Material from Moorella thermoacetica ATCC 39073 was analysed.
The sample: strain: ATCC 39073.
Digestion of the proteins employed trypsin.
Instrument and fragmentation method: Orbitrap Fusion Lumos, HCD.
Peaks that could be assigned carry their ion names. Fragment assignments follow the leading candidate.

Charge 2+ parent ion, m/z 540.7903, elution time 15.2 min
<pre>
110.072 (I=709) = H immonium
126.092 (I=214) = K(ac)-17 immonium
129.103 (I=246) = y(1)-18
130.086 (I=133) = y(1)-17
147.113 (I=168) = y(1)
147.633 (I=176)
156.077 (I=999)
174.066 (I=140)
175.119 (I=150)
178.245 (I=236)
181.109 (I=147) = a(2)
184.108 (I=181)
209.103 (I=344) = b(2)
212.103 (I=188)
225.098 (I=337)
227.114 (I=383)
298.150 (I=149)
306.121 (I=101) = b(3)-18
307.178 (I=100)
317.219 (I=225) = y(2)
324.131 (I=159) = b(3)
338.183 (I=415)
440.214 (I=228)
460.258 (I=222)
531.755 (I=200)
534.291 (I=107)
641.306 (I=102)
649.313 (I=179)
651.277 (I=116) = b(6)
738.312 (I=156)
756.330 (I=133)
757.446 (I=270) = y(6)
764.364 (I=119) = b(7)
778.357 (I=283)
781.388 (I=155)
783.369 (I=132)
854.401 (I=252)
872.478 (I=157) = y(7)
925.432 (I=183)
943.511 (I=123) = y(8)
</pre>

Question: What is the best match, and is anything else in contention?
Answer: {"HADPTEIK[Acetyl]K": "very likely, 90%"}

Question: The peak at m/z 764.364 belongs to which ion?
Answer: The peak at m/z 764.364 is b(7): the first 7 residues (HADPTEI), charge 1+.

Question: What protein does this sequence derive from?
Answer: Methylenetetrahydrofolate reductase (Moth_1191, Q2RJ84), residues 26 to 34; it is shared, with other genes numbering 1.